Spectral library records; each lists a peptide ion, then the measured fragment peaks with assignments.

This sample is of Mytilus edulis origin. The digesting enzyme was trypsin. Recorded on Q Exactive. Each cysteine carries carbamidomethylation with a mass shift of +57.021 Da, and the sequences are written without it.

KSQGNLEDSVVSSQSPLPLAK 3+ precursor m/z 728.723
(175.118,219) (183.148,241)(internal PL-CO) (201.122,151)(y2-NH3) (211.143,230)(internal PL) (216.097,197)(internal SQ) (218.148,223)(y2) (229.117,165) (249.159,280)
(259.072,218) (282.181,149)(internal PLA) (304.160,369) (428.285,999)(y4) (480.223,172)(b9++) (582.245,201) (628.340,166)(b6) (638.422,487)(y6)
(684.829,165) (685.334,168) (697.278,188) (725.453,485)(y7) (757.382,148)(b7) (791.369,180) (856.384,192) (867.380,879)
(872.413,228)(b8) (879.415,273) (880.410,389) (940.543,232)(y9) (941.413,418) (959.438,506)(b9) (966.437,222) (993.493,171)
(1027.575,545)(y10) (1058.510,656)(b10) (1080.492,236) (1082.502,300) (1126.637,208)(y11) (1157.566,171)(b11) (1181.549,704) (1227.605,155)
Estimated confidence: confident